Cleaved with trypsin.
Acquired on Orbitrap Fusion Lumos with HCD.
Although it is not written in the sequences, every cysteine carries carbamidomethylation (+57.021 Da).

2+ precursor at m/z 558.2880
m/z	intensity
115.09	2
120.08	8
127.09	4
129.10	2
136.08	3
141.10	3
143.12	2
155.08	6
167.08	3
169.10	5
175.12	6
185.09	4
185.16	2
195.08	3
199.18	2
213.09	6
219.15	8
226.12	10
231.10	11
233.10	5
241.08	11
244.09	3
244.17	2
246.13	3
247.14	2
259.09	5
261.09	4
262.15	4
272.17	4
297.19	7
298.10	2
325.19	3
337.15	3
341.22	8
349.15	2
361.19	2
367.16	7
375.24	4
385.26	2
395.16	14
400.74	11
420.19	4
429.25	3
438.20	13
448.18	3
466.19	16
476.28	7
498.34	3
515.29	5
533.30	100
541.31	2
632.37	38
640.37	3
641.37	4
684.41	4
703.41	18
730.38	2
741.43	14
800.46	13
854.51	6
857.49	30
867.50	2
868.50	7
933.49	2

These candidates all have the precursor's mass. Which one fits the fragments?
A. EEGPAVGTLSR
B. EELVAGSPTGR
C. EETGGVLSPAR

A; EEGPAVGTLSR. Matched b and y fragment ions: 12 for A, 4 for B and 4 for C.

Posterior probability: 99%
Peaks accounted for:
| m/z | ion |
|---|---|
| 533.30 | y5 |
| 632.37 | y6 |
| 857.49 | y9 |
| 703.41 | y7 |
| 466.19 | b5-H2O |
| 395.16 | b4-H2O |
| 800.46 | y8 |
| 231.10 | a2 |
| 400.74 | y8 2+ |
| 241.08 | b2-H2O |
| 226.12 | int. GPA |
| 476.28 | y4 |
| 155.08 | int. GP |
| 175.12 | y1 |
| 259.09 | b2 |
| 169.10 | int. PA |
| 515.29 | y5-H2O |
| 262.15 | y2 |
| 127.09 | int. GP-CO |
| 375.24 | y3 |
| 429.25 | y9 2+ |
| 325.19 | int. GPAV |
| 141.10 | int. PA-CO |
| 298.10 | b3-H2O |
Apparently also in the isolation window: EMLGGEIIPR [z=2] - b2 261.09, y2 272.17, y3 385.26, y4 498.34, y6 684.41, y7 741.43, y8 854.51